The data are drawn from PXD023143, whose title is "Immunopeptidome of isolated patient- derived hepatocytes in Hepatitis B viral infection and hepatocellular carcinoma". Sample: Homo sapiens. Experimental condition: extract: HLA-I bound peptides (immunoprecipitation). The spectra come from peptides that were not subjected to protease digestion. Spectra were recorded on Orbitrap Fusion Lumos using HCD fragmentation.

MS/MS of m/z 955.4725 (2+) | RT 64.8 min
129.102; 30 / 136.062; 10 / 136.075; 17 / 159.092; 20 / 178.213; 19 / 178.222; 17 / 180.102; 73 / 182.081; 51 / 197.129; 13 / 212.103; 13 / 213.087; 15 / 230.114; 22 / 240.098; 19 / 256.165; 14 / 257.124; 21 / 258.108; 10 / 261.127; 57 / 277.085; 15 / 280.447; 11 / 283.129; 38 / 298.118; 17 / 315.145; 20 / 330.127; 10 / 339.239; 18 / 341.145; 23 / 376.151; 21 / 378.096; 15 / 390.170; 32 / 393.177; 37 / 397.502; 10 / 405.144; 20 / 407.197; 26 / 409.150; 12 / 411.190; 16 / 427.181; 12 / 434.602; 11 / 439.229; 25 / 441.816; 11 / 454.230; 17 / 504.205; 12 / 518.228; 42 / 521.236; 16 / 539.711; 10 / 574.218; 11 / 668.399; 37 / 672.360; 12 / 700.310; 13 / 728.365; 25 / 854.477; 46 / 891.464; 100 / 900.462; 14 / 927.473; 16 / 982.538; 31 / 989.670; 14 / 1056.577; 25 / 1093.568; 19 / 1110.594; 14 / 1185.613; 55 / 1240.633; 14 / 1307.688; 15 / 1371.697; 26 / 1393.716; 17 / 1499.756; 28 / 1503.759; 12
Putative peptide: LM(+15.99)EQPIKVTEWQQTY - 0.99
Modifications: oxidation on M2 | Chemical formula: C86H132N20O27S | Precursor mass error: +0.7 ppm | Bond coverage: 10 of 14 | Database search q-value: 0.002 | Species: Homo sapiens
Marked peaks:
* 182.081 = y1
* 283.129 = y2
* 411.190 = y3
* 261.127 = b2
* 390.170 = b3
* 518.228 = b4
* 728.365 = b6
* 1056.577 = b9
* 1185.613 = b10
* 1371.697 = b11
* 1499.756 = b12
* 393.177 = y3-18
* 521.236 = y4-18
* 1503.759 = y12-17
* 197.129 = b2-64
* 454.230 = b4-64
* 339.239 = int(PIK)
* 405.144 = int(M(+15.99)EQ)
* 668.399 = int(PIKVTE)
* 136.075 = imm(Y)
* 159.092 = imm(W)